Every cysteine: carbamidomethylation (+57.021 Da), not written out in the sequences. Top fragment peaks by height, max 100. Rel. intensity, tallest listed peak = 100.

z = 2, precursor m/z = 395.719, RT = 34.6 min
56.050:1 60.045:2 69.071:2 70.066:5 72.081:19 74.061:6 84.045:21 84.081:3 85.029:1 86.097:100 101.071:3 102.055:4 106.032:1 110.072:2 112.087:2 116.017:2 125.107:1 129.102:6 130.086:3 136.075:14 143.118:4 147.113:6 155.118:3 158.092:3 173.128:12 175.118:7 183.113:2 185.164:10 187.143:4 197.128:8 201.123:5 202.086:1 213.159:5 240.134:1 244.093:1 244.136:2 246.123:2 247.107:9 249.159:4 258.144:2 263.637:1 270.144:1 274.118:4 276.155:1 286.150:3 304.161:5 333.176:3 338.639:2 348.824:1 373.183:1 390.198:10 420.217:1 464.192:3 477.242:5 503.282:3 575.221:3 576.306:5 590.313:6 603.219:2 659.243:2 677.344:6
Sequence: LSSLGGEK
Estimated probability: 0.99
Modifications: none; Explained intensity: 55%; Cleavages seen: 7 of 7; Precursor neutral mass: 789.423 Da; Order not fixed by the main ion series: none
Fragment annotation:
60.045 imm. S
84.045 imm. E-H2O
84.081 imm. K-NH3
86.097 imm. L/I
102.055 imm. E
129.102 y1-H2O
130.086 y1-NH3
147.113 y1
173.128 a2
183.113 b2-H2O
201.123 b2
244.093 internal-GGE
258.144 y2-H2O
270.144 b3-H2O
276.155 y2
333.176 y3
390.198 y4
503.282 y5
590.313 y6
677.344 y7

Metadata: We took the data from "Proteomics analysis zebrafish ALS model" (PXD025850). The sample is from Danio rerio. Recorded for this sample: material: whole larvae; time: 6 days post fertilization. Cleaved with trypsin. Spectra were acquired on Q Exactive.